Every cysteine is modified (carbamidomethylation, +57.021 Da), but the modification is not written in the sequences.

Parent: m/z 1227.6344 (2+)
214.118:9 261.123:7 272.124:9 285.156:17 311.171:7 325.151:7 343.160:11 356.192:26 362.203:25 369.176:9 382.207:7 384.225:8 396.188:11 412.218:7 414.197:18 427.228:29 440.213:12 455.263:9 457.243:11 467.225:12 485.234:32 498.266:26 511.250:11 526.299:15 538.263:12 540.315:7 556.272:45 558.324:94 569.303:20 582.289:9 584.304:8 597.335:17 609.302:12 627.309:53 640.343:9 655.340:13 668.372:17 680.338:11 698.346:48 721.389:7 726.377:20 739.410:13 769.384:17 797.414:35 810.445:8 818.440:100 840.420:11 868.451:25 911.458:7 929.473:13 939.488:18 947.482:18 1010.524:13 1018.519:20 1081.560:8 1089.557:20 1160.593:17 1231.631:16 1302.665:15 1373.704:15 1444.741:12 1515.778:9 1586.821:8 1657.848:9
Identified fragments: 214.118 = AAA internal | 261.123 = PY internal | 272.124 = b3 | 285.156 = AAAA internal | 325.151 = b4-H2O | 343.160 = b4 | 362.203 = y4 | 369.176 = AAEP internal | 396.188 = b5-H2O | 412.218 = PVSGA internal | 414.197 = b5 | 457.243 = a6 | 467.225 = b6-H2O | 485.234 = b6 | 538.263 = b7-H2O | 540.315 = y6-H2O | 556.272 = b7 | 558.324 = y6 | 609.302 = b8-H2O | 627.309 = b8 | 680.338 = b9-H2O | 698.346 = b9 | 721.389 = y7 | 797.414 = b10 | 818.440 = y8 | 868.451 = b11 | 929.473 = y9-H2O | 939.488 = b12 | 947.482 = y9 | 1010.524 = b13 | 1018.519 = y10 | 1081.560 = b14 | 1089.557 = y11 | 1160.593 = y12 | 1231.631 = y13 | 1302.665 = y14 | 1373.704 = y15 | 1444.741 = y16 | 1515.778 = y17 | 1586.821 = y18 | 1657.848 = y19
ID: EAAAAAAAAVAAAAAAAAAAEPYPVSGAK - 99%
Calculated mass: 2453.2551 Da; Precursor error: -0.3 ppm; Bonds covered: 22 of 28; Residues whose order the peaks leave open: E1-A3, P24-V25, S26-K29

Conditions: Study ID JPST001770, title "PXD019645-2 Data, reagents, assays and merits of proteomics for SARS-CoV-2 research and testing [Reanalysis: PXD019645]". Proteins were subjected to digestion with trypsin. The spectra were recorded on Orbitrap Fusion Lumos.